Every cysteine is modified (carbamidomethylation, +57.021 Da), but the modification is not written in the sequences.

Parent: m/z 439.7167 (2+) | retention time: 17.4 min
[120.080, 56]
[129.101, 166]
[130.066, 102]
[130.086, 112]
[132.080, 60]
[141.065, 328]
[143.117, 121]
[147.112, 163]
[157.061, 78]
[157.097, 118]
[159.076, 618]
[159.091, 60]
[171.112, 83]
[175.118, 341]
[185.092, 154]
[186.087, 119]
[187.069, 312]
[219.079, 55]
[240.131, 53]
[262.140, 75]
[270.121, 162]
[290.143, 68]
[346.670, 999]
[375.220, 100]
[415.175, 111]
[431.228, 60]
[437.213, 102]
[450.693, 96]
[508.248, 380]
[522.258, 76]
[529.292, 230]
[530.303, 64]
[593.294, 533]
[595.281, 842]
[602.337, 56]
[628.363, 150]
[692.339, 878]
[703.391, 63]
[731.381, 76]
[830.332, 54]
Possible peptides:
#1 DAVAM[Oxidation]IDK 99%
Modifications: oxidation on M5
Molecular formula: C36H63N9O14S
Cleavages seen: 6 of 7
Source protein: PCI domain-containing protein (rpn-5, Q19324)
Position in protein: 129-136
Measured neutral mass: 877.419 Da
Ions assigned:
147.112	y1
262.140	y2
375.220	y3
522.258	y4
593.294	y5
187.069	b2
129.101	y1-H2O
130.086	y1-NH3
628.363	y6-CH4SO
159.076	a2
431.228	int(VAM[Oxidation]I)

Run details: The specimen is from Caenorhabditis elegans. Conditions of this sample: material: embryos; treatment: heat stress (26 °C); extract: GFP-Trap immunoprecipitation. enzyme=trypsin. Instrument used: Orbitrap Exploris 480. Fragmentation used: HCD.